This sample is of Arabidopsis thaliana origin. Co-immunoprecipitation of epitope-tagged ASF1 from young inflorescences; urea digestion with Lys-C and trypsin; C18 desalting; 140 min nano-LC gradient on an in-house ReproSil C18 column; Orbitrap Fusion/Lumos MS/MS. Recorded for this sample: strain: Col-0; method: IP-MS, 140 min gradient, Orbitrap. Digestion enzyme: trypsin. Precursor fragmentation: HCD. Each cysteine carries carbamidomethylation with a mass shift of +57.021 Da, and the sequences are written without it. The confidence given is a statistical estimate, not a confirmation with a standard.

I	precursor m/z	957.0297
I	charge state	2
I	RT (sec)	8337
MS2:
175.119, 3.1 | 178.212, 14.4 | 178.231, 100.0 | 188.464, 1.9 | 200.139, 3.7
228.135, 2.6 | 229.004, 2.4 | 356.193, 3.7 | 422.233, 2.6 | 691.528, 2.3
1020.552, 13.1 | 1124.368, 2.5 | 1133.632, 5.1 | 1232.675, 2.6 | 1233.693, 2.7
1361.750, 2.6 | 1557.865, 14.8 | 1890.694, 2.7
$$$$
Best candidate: NLQPVEVLPLLPYFDR (prob. 90%)
Mods: none | Molecular formula: C91H141N21O24 | Precursor error: -0.5 ppm | Share of listed intensity explained: 27% | Order not shown by the fragments: N1-L2, P4-V5, E6-V7, P9-D15
Fragment ions:
175.119	y1
200.139	a2
228.135	b2
356.193	b3
1020.552	y8
1133.632	y9
1361.750	y11
1557.865	y13